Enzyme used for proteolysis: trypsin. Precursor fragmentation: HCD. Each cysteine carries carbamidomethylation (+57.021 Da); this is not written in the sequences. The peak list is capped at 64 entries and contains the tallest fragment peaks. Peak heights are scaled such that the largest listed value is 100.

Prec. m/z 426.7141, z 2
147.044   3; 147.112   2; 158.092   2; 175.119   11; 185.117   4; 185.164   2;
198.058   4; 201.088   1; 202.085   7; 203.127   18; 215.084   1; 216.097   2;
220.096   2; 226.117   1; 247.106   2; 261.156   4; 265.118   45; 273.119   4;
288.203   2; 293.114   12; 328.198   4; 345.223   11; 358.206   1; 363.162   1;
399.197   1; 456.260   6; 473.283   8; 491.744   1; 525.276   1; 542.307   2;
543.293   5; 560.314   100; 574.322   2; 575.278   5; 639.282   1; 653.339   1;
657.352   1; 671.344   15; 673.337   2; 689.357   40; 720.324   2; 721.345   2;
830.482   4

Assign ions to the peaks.
- 560.31: y5
- 265.12: a2
- 689.36: y6
- 671.34: y6-18
- 293.11: b2
- 345.22: y3
- 175.12: y1
- 473.28: y4
- 456.26: y4-17
- 543.29: y5-17
- 273.12: internal SQG
- 328.20: y3-17
- 158.09: y1-17
- 288.20: y2
- 542.31: y5-18
- 216.10: internal SQ

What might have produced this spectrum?
  YESQGLR | 99%